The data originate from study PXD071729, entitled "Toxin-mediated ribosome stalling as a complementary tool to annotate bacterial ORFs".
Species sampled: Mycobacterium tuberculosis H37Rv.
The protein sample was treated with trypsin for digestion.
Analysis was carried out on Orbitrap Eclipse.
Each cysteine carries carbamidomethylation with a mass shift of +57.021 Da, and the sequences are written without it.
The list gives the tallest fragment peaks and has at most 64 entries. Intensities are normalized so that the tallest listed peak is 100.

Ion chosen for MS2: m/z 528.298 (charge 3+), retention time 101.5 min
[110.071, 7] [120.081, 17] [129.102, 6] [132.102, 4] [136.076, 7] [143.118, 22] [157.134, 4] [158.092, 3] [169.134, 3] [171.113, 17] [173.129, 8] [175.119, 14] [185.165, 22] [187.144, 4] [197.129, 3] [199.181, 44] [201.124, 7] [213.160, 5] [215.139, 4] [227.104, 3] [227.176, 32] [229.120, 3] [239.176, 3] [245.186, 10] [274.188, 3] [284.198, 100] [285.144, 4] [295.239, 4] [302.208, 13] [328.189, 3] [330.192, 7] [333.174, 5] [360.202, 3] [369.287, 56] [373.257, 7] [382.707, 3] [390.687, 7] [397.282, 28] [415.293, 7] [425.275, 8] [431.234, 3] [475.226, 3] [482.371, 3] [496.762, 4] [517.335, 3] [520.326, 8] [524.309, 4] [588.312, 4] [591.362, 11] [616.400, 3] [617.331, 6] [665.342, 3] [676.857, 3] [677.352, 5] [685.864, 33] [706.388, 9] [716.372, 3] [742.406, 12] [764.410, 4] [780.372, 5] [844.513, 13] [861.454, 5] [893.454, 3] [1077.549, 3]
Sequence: VLHREELDAFVVR
Certainty: 90%
Calculated mass: 1581.8627 Da
Matched intensity: 27%
From protein: CTP synthase (pyrG, P9WHK7)
Position in protein: 262-274
Organism: Mycobacterium tuberculosis
Neutral mass: 1581.872 Da
Residues the ladder does not order: none
Interpreted peaks:
- imm. H, 110.071
- imm. F, 120.081
- y(1)-NH3, 158.092
- y(1), 175.119
- a(2), 185.165
- b(2), 213.160
- y(2), 274.188
- y(3), 373.257
- b(6)++, 382.707
- b(8)++, 496.762
- y(4), 520.326
- y(5), 591.362
- y(10)++, 617.331
- y(11)-H2O++, 676.857
- y(11)-NH3++, 677.352
- y(11)++, 685.864
- y(6), 706.388
- y(12)++, 742.406
- b(6), 764.410
- y(9), 1077.549